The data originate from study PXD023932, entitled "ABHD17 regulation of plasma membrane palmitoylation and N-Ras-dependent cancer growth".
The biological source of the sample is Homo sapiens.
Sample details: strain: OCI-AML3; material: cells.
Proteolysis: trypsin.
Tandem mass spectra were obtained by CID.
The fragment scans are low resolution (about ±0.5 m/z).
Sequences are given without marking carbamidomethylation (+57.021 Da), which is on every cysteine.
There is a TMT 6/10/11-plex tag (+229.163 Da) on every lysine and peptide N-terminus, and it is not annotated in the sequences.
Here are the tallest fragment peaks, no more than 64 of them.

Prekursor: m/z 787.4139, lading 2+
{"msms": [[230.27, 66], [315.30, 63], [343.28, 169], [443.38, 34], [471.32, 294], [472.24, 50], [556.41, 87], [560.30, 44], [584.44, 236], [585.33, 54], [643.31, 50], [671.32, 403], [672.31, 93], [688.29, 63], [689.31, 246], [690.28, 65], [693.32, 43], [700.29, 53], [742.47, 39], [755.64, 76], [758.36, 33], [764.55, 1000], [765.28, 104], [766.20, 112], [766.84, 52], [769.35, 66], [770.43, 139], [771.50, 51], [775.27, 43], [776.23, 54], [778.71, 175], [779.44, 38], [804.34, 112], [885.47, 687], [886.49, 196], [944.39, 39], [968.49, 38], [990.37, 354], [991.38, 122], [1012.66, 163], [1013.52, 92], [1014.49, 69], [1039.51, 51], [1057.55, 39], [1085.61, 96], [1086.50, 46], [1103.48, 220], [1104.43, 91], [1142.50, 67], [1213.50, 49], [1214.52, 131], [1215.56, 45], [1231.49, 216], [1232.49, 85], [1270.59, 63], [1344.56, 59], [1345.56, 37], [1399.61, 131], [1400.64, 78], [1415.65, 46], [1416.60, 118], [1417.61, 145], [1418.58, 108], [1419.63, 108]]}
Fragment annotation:
ion	m/z
y5	560.30
y6	689.31
y7	804.34
y8	990.37
y9	1103.48
y10	1231.49
b1	343.28
b2	471.32
b3	584.44
b4	770.43
b5	885.47
b6	1014.49
b7	1085.61
b8	1142.50
b9	1270.59
b10	1399.61
y6-H2O	671.32
y10-H2O	1213.50
y10-NH3	1214.52
a1	315.30
a2	443.38
a3	556.41
a4	742.47
a7	1057.55
p-H2O(2+)	778.71
b3 isotope	585.33
y6 isotope	690.28
b4 isotope	771.50
b5 isotope	886.49
y8 isotope	991.38
y9 isotope	1104.43
y10-NH3 isotope	1215.56
y10 isotope	1232.49
b10 isotope	1400.64
Rank 1: LQIWDT(+27.99)AGQER
Est. probability: 0.90
PTMs: formylation on T6; Elemental formula: C66[13C]4H109N18[15N]O22; Calculated mass: 1572.8099 Da; Precursor error: +2.1 ppm; Matched intensity: 62%; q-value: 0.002; Neutral mass: 1572.813 Da